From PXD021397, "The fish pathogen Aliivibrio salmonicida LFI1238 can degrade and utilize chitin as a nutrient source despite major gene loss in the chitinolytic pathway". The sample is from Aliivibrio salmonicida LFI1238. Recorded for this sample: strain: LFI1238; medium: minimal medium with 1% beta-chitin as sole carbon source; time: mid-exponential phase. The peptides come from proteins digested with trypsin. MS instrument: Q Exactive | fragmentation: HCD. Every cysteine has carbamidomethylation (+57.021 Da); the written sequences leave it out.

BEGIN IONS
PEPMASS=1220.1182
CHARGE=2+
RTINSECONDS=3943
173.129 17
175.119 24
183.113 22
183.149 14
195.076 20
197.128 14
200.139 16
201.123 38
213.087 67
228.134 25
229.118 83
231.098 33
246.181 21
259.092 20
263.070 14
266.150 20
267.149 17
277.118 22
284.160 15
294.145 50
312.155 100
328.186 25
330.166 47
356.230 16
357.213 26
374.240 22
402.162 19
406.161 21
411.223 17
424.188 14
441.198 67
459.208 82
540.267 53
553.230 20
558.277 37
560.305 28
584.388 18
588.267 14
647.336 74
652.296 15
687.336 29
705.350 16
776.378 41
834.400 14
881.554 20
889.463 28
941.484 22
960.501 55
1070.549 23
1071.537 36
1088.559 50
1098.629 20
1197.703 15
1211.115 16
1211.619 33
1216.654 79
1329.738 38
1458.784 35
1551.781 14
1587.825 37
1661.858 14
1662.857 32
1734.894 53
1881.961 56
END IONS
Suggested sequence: ETVEVFFEEIKQALESGEQVK
Confidence: 99%
Competing matches: none close
Mods: none
Theoretical neutral mass: 2438.2217 Da
Precursor error: +0.1 ppm
Explained intensity: 82%
Backbone bonds with an ion: 17 of 20
Taxon: Aliivibrio salmonicida
Neutral mass: 2438.222 Da
Peak labels:
- y2, 246.181
- y3, 374.240
- y5, 560.305
- y6, 647.336
- y7, 776.378
- y8, 889.463
- y9, 960.501
- y10, 1088.559
- y11, 1216.654
- y12, 1329.738
- y13, 1458.784
- y14, 1587.825
- y15, 1734.894
- y16, 1881.961
- y16^2, 941.484
- b2, 231.098
- b3, 330.166
- b4, 459.208
- b5, 558.277
- b6, 705.350
- y3-H2O, 356.230
- y3-NH3, 357.213
- y10-H2O, 1070.549
- y10-NH3, 1071.537
- b2-H2O, 213.087
- b3-H2O, 312.155
- b4-H2O, 441.198
- b5-H2O, 540.267
- b6-H2O, 687.336
- b7-H2O, 834.400
- precursor-H2O^2, 1211.115
- int. TV-CO, 173.129
- int. TV-H2O, 183.113
- int. QV-CO, 200.139
- int. TV, 201.123
- int. QV, 228.134
- int. VE, 229.118
- int. EE, 259.092
- int. FE, 277.118
- int. VEV, 328.186
- int. SGEQ, 402.162
- int. FEE, 406.161
- int. FFE, 424.188
- int. FFEE, 553.230
- precursor-H2O^2+i, 1211.619